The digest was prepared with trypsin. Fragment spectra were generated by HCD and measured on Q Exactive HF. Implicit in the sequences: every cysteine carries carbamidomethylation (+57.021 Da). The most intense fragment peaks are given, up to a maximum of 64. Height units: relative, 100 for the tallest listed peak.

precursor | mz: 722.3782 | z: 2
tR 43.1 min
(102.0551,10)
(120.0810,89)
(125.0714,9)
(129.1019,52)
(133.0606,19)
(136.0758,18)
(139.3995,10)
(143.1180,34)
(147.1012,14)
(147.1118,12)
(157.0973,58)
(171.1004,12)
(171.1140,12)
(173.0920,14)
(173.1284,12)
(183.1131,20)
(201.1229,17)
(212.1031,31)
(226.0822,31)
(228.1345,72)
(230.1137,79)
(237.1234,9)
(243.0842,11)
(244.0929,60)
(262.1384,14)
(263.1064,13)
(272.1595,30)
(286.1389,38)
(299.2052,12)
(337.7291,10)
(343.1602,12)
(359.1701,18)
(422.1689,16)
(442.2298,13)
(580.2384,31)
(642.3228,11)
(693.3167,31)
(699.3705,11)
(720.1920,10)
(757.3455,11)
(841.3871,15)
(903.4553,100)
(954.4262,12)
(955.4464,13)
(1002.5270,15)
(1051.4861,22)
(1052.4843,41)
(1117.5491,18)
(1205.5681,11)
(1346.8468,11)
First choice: GVAVDVPIW[Dioxidation]NVDK
Confidence: 85%
Competing matches: another sequence or form (15%)
Modifications: dioxidation on W9 | Mass error: +0.9 ppm | Bonds covered: 8 of 12 | Precursor neutral mass: 1442.742 Da | Stretches of unproven order: G1-V2, P7-I8, W9-V11
Annotated peaks: a2 at 129.1019 | y1 at 147.1118 | b2 at 157.0973 | b3 at 228.1345 | y2 at 262.1384 | internal AVD at 286.1389 | b5 at 442.2298 | internal PIW[Dioxidation]NV at 642.3228 | y5 at 693.3167 | internal PIW[Dioxidation]NVD at 757.3455 | y7 at 903.4553 | y8 at 1002.5270 | y9 at 1117.5491